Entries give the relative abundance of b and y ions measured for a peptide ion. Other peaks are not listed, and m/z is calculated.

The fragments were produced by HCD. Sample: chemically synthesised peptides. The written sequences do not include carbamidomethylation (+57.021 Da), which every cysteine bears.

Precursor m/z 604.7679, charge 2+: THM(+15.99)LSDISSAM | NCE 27
150.058 | 999 y1 / 221.095 | 604 y2 /
239.114 | 87 b2 / 308.127 | 100 y3 /
351.150 | 81 b6++ / 386.149 | 132 b3 /
395.159 | 114 y4 / 407.692 | 494 b7++ /
451.208 | 205 b8++ / 530.242 | 106 b10++ /
586.265 | 157 b5 / 701.292 | 899 b6 /
814.376 | 723 b7 / 901.408 | 297 b8 /
970.422 | 594 y9 / 988.440 | 205 b9 /
1059.478 | 184 b10

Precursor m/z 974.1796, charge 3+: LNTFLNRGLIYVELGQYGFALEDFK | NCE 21
147.113 | 167 y1 / 294.181 | 151 y2 /
409.208 | 207 y3 / 609.295 | 156 y10++ /
653.369 | 205 b11++ / 722.372 | 365 y6 /
767.425 | 999 b13++ / 823.967 | 316 b14++ /
869.440 | 314 y7 / 916.500 | 302 b8 /
916.507 | 302 b16++ / 926.462 | 859 y8 /
946.477 | 321 y16++ / 998.039 | 304 b17++ /
1089.525 | 508 y9 / 1135.602 | 166 b20++ /
1142.668 | 500 b10 / 1217.584 | 261 y10 /
1274.605 | 943 y11 / 1516.732 | 219 y13

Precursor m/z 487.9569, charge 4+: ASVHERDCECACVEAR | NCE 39
159.076 | 248 b2 / 175.119 | 999 y1 /
246.156 | 905 y2 / 258.145 | 133 b3 /
375.199 | 945 y3 / 395.204 | 174 b4 /
398.191 | 90 b7++ / 474.267 | 777 y4 /
478.206 | 261 b8++ / 524.246 | 64 b5 /
542.727 | 397 b9++ / 622.743 | 432 b10++ /
634.298 | 362 y5 / 658.261 | 77 b11++ /
680.347 | 63 b6 / 705.335 | 71 y6 /
795.374 | 108 b7 / 1084.448 | 173 b9

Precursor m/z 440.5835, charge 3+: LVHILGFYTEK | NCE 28
147.113 | 251 y1 / 270.637 | 261 y4++ /
276.155 | 150 y2 / 344.171 | 118 y5++ /
350.219 | 859 b3 / 377.203 | 731 y3 /
463.303 | 446 b4 / 540.266 | 999 y4 /
554.295 | 221 y9++ / 576.387 | 107 b5 /
603.830 | 229 y10++ / 633.408 | 530 b6 /
687.335 | 203 y5 / 744.356 | 547 y6 /
780.477 | 310 b7 / 857.440 | 139 y7 /
970.524 | 128 y8

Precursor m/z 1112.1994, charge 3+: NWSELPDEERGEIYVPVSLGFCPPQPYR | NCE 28
175.119 | 146 y1 / 301.130 | 685 b2 /
379.203 | 98 y6++ / 388.162 | 62 b3 /
435.235 | 311 y3 / 517.204 | 139 b4 /
630.288 | 142 b5 / 660.346 | 101 y5 /
721.813 | 56 b12++ / 757.399 | 858 y6 /
759.382 | 216 y13++ / 778.355 | 75 b13++ /
859.886 | 83 b14++ / 909.421 | 63 b15++ /
917.430 | 325 y7 / 1064.498 | 232 y8 /
1107.539 | 57 b19++ / 1121.520 | 783 y9 /
1234.604 | 178 y10 / 1321.636 | 301 y11 /
1353.155 | 278 y23++ / 1409.697 | 68 y24++ /
1420.704 | 61 y12 / 1442.618 | 97 b12 /
1517.757 | 999 y13 / 1555.702 | 84 b13 /
1817.834 | 183 b15 / 1914.887 | 51 b16

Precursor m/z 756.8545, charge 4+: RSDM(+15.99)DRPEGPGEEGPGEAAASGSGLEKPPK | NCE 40
147.113 | 88 y1 / 171.113 | 44 y3++ /
244.140 | 40 b2 / 244.166 | 299 y2 /
341.218 | 999 y3 / 359.167 | 179 b3 /
384.734 | 25 y7++ / 428.250 | 27 y8++ /
456.761 | 55 y9++ / 469.313 | 110 y4 /
500.277 | 56 y10++ / 502.217 | 104 b8++ /
530.727 | 95 b9++ / 535.796 | 30 y11++ /
598.356 | 58 y5 / 607.765 | 79 b11++ /
621.230 | 95 b5 / 672.286 | 323 b12++ /
711.440 | 51 y6 / 736.807 | 354 b13++ /
765.318 | 906 b14++ / 768.461 | 93 y7 /
842.355 | 454 b16++ / 855.493 | 55 y8 /
906.876 | 465 b17++ / 912.515 | 133 y9 /
942.395 | 150 b18++ / 977.913 | 62 b19++ /
999.547 | 173 y10 / 1070.584 | 101 y11